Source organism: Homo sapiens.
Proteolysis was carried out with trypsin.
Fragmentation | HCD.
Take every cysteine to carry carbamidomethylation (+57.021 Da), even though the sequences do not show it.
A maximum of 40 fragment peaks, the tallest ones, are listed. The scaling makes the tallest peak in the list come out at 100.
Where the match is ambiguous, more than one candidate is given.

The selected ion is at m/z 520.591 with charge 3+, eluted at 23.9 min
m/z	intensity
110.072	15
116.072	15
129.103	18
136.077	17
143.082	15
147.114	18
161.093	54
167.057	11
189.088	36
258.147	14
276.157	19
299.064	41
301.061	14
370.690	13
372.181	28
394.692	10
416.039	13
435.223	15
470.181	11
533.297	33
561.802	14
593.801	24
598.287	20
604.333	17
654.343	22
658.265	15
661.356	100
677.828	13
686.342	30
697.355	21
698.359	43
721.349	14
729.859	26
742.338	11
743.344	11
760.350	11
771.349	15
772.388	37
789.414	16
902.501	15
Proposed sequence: TSGQHM[+15.9949]IQGAGSLEK [0.99]
Formula: C63H106N20O24S | Matched intensity: 65% | Taxon: Homo sapiens
Ions assigned:
  147.114 y1
  276.157 y2
  533.297 y5
  604.333 y6
  661.356 y7
  789.414 y8
  902.501 y9
  593.801 y11^2
  686.342 y13^2
  729.859 y14^2
  189.088 b2
  658.265 b6
  771.349 b7
  129.103 y1-18
  258.147 y2-18
  772.388 y8-17
  561.802 y11-64^2
  654.343 y13-64^2
  677.828 y13-17^2
  721.349 y14-17^2
  161.093 a2
  470.181 int. GQHM[+15.9949]
  110.072 immonium H